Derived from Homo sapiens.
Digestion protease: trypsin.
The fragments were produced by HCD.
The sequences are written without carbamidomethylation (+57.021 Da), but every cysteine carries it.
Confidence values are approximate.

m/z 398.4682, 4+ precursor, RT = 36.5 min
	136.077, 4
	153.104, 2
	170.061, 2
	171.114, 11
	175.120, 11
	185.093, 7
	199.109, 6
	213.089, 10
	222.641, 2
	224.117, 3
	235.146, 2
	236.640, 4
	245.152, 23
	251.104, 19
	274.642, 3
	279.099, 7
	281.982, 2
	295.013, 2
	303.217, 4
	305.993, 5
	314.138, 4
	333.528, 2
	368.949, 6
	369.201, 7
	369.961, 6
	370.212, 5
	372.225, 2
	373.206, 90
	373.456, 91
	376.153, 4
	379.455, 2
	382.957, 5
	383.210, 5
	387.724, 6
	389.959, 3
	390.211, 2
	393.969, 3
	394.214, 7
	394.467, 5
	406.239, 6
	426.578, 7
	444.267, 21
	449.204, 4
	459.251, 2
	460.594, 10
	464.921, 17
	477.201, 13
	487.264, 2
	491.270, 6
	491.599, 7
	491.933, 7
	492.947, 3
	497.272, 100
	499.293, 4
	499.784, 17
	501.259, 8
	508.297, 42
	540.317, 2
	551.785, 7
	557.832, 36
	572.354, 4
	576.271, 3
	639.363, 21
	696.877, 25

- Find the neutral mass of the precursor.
  It comes to 1589.844 Da, via (m/z − 1.00728) × 4.

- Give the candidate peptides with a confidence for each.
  {"TPDYVQIREWKR": 0.99}

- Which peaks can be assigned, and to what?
  - 136.077: immonium Y
- 171.114: a2
- 175.120: y1
- 185.093: PD-CO internal
- 199.109: b2
- 213.089: PD internal
- 236.640: y3-NH3++
- 245.152: y3++
- 251.104: DY-CO internal
- 279.099: DY internal
- 303.217: y2
- 314.138: b3
- 372.225: y8+++
- 373.206: y11++++
- 373.456: y11++++ isotope
- 376.153: PDY internal
- 387.724: y5++
- 393.969: p-H2O++++
- 394.214: p-NH3++++
- 394.467: p-NH3++++ isotope
- 426.578: y9+++
- 444.267: y6++
- 449.204: a4
- 464.921: y10+++
- 477.201: b4
- 487.264: b8++
- 497.272: y11+++
- 499.293: y7-H2O++
- 499.784: y7-NH3++
- 508.297: y7++
- 551.785: b9++
- 557.832: y8++
- 576.271: b5
- 639.363: y9++
- 696.877: y10++